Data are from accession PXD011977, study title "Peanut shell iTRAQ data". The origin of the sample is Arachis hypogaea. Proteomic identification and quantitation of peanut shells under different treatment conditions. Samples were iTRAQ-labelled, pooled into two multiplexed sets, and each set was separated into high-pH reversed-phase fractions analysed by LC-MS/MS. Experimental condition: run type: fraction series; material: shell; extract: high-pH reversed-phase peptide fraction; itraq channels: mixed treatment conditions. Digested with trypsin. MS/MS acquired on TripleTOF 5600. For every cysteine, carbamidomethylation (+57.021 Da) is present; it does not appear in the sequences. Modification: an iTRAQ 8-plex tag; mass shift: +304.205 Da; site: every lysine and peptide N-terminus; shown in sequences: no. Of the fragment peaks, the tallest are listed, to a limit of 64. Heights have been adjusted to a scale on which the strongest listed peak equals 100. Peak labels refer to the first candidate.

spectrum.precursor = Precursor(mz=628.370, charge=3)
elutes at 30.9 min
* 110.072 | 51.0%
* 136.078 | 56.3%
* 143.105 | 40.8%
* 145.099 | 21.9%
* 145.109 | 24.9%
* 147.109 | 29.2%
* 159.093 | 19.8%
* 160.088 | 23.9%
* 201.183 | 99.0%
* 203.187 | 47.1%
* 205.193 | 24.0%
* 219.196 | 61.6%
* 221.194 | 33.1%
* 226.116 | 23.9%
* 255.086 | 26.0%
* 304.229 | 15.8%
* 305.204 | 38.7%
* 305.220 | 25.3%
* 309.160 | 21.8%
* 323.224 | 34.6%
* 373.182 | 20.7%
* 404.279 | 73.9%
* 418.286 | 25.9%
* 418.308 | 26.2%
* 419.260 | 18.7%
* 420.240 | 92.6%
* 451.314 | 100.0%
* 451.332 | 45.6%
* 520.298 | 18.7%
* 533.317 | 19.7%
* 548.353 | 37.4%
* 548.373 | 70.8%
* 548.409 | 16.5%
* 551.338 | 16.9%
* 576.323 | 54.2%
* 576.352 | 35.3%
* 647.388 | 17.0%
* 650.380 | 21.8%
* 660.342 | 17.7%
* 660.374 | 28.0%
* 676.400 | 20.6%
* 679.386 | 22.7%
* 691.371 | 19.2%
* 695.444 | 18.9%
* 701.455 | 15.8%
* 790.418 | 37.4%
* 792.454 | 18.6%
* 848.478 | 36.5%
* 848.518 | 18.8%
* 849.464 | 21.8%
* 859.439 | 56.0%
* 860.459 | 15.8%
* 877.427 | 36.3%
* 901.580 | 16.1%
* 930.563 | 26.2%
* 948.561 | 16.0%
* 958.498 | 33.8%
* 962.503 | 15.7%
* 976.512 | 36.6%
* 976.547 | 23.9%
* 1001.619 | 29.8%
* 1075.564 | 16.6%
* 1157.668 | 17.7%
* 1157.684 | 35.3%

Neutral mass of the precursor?
The calculation (m/z − 1.00728) × 3 returns 1882.088 Da.

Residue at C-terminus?
That is lysine (K).

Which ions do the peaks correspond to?
y1 (451.314) | y2 (548.373) | y3 (695.444) | b1 (420.240) | b3 (576.323) | b5 (790.418) | b7 (976.512) | b8 (1075.564) | b6-H2O (859.439) | b7-H2O (958.498)

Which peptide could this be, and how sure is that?
#1 DVGVN[Deamidated]SVVLFPK (confidence 0.98)